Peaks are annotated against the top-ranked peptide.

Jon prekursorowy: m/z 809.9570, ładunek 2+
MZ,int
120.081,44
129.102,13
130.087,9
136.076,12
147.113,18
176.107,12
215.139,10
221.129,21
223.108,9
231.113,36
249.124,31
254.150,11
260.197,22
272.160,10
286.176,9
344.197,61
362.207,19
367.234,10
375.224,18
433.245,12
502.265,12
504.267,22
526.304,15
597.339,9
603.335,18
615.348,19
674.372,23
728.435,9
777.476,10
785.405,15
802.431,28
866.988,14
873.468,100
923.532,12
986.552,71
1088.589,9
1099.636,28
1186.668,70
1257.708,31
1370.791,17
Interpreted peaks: imm F = 120.081, y1-H2O = 129.102, y1-NH3 = 130.087, y1 = 147.113, internal-TL = 215.139, a2 = 221.129, b2-H2O = 231.113, b2 = 249.124, internal-LAS-H2O = 254.150, y2 = 260.197, internal-LAS = 272.160, internal-TLA = 286.176, b3-H2O = 344.197, b3 = 362.207, y3 = 375.224, b4 = 433.245, b5-H2O = 502.265, y4 = 504.267, y5 = 603.335, b6-H2O = 615.348, y6 = 674.372, b7-H2O = 728.435, y7-NH3 = 785.405, y7 = 802.431, y8 = 873.468, y9 = 986.552, y10 = 1099.636, y11 = 1186.668, y12 = 1257.708, y13 = 1370.791
Best match: FTLASLLAQAVQ[+0.9840]DIK - 99%
Modified residues: deamidation on Q12 | Formula: C74H123N17O23 | Theoretical neutral mass: 1617.8978 Da | Mass error: +1.0 ppm | Intensity explained: 88% | Bond coverage: 13 of 14 | Observed mass: 1617.899 Da | Order taken from the database: F1-T2

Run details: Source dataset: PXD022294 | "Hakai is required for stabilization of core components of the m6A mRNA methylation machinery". The sample originates from Drosophila melanogaster. Sample conditions: strain: S2R+; material: cells; genotype: control knockdown (lacZ dsRNA). Digestion enzyme: trypsin. Measured on Q Exactive Plus (HCD).